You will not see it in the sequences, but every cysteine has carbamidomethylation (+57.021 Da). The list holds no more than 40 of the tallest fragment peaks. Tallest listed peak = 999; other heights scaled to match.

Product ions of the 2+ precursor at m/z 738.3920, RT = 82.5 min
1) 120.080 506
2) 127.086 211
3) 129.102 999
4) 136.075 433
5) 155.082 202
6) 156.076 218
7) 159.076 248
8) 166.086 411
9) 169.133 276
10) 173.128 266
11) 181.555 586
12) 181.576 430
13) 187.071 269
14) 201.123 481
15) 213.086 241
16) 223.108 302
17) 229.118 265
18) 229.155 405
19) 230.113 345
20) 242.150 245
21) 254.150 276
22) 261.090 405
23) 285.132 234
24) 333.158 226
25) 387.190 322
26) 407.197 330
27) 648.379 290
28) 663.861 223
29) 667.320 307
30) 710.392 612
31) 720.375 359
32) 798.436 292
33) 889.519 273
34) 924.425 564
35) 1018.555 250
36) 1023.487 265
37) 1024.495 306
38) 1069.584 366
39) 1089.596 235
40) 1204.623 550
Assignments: 407.197: y3 +KEM | 648.379: y5 +KL | 889.519: y7 +LQ | 1018.555: y8 +E | 1089.596: y9 +A | 1204.623: y10 +D | 159.076: b2 +AS | 387.190: b4 +ID | 1069.584: b10 | 663.861: b12^2 +KE | 261.090: y2-H2O | 254.150: b3-H2O
Peptide: ASIDAELQKLKEM [almost certain, 99%]
PTMs: none
Explained intensity: 27%
Backbone bonds with an ion: 8 of 12
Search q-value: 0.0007
Organism: Homo sapiens

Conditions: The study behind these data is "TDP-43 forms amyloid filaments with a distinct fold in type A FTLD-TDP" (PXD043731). The sample under study is from Homo sapiens. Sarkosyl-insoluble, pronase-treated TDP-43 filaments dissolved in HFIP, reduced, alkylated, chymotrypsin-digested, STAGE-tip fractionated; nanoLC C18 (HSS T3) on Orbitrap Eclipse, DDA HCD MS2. Protease for the digest: chymotrypsin. The spectra come from Orbitrap Eclipse, and fragmentation was by HCD.